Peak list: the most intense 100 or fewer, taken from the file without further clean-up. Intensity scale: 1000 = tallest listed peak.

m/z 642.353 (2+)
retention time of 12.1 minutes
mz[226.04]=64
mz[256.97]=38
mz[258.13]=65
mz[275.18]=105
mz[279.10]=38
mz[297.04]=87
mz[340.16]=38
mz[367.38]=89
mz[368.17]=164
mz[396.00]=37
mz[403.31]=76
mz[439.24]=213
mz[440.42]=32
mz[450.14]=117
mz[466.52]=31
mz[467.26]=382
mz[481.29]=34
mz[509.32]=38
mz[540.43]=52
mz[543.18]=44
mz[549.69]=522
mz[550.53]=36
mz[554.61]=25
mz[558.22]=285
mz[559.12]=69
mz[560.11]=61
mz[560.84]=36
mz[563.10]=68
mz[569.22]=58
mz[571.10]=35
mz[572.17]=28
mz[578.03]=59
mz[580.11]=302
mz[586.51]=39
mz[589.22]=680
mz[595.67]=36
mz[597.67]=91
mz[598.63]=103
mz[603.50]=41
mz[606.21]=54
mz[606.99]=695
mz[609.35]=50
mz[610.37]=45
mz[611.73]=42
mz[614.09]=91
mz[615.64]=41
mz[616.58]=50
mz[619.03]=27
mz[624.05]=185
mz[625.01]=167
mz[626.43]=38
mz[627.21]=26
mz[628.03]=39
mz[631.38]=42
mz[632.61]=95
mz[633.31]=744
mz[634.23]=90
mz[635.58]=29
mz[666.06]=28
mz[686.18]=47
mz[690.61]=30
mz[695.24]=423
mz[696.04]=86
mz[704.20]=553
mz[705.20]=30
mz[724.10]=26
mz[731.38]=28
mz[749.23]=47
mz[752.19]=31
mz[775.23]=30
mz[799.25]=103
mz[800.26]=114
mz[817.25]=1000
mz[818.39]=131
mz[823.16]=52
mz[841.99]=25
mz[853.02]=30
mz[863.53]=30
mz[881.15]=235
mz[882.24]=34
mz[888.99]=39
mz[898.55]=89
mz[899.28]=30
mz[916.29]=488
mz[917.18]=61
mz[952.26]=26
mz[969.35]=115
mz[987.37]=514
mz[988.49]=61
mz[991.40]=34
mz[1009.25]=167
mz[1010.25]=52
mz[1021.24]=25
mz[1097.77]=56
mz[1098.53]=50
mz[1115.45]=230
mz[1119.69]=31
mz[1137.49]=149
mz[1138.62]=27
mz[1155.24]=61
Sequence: APQAVIDGEKQK
ID confidence: 99%
Modified residues: none; Intensity explained: 71%; Bonds covered: 11 of 11; Protein: Valine--tRNA ligase (valS, A0A2T5IR62); Protein's organism: Trichococcus patagoniensis; Measured neutral mass: 1282.691 Da
Labelled peaks:
m/z 275.18: y2
m/z 279.10: b3-H2O
m/z 297.04: b3
m/z 368.17: b4
m/z 403.31: y3
m/z 439.24: a5
m/z 450.14: b5-NH3
m/z 467.26: b5
m/z 558.22: y10 2+
m/z 563.10: b6-NH3
m/z 580.11: b6
m/z 589.22: y5
m/z 597.67: y11-H2O 2+
m/z 606.99: y11 2+
m/z 633.31: precursor-H2O 2+
m/z 686.18: y6-H2O
m/z 695.24: b7
m/z 696.04: b7 M+1
m/z 704.20: y6
m/z 705.20: y6 M+1
m/z 752.19: b8
m/z 799.25: y7-H2O
m/z 800.26: y7-NH3
m/z 817.25: y7
m/z 818.39: y7 M+1
m/z 881.15: b9
m/z 882.24: b9 M+1
m/z 916.29: y8
m/z 917.18: y8 M+1
m/z 969.35: y9-H2O
m/z 987.37: y9
m/z 988.49: y9 M+1
m/z 991.40: b10-H2O
m/z 1009.25: b10
m/z 1010.25: b10 M+1
m/z 1115.45: y10
m/z 1137.49: b11
m/z 1138.62: b11 M+1

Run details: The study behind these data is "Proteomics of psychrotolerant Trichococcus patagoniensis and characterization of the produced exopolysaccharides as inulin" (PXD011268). The sample originates from Trichococcus patagoniensis. Sample details: strain: DSM 18806T; material: cells; treatment: growth at 30 °C; extract: French press lysate, in-gel tryptic digest; fraction: gel slice a. The proteins had been digested by trypsin. Fragmentation was carried out by CID, with LTQ Orbitrap as the instrument. Fragment m/z values are accurate only to about 0.5.